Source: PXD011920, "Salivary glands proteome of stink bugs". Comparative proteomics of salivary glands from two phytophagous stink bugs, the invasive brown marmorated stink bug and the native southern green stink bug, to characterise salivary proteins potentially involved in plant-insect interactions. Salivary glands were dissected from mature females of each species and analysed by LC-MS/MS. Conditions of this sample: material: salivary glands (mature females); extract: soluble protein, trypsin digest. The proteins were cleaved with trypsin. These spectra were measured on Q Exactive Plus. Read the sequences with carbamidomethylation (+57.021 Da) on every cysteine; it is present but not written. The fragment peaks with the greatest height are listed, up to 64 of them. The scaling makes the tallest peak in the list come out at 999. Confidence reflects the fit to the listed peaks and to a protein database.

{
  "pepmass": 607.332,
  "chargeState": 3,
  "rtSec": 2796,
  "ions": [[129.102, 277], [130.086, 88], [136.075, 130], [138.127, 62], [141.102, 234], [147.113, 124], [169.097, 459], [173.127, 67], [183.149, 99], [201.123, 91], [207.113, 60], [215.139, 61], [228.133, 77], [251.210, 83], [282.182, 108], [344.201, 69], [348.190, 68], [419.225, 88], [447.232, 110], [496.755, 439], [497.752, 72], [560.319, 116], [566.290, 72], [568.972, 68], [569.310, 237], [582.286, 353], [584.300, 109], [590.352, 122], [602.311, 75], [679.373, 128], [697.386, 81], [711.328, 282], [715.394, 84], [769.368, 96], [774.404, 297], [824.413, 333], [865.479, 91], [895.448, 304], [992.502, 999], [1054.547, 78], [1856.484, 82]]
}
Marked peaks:
y1 +K: 147.113
y3 +NS: 348.190
y4 +A: 419.225
y5 +Y: 582.286
y6 +E: 711.328
y7 +L: 824.413
y8 +A: 895.448
y9 +P: 992.502
y9^2: 496.755
b2 +IS: 201.123
b6: 602.311
b7 +I: 715.394
y1-H2O: 129.102
y1-NH3: 130.086
b6-H2O: 584.300
b7-H2O: 697.386
a2: 173.127
int PA-CO: 141.102
int PA: 169.097
int VQ: 228.133
int IPA: 282.182
imm. Y: 136.075
Peptide call: ISSVQSIIPALEYANSK
P(correct): 0.99
Close rivals: none
Modifications: none
Molecular formula: C81H134N20O27
Theoretical neutral mass: 1818.9727 Da
Explained intensity: 71%
Backbone bonds with an ion: 11 of 16
Observed mass: 1818.974 Da
Residues whose order the peaks leave open: I1-S2, S3-S6, N15-S16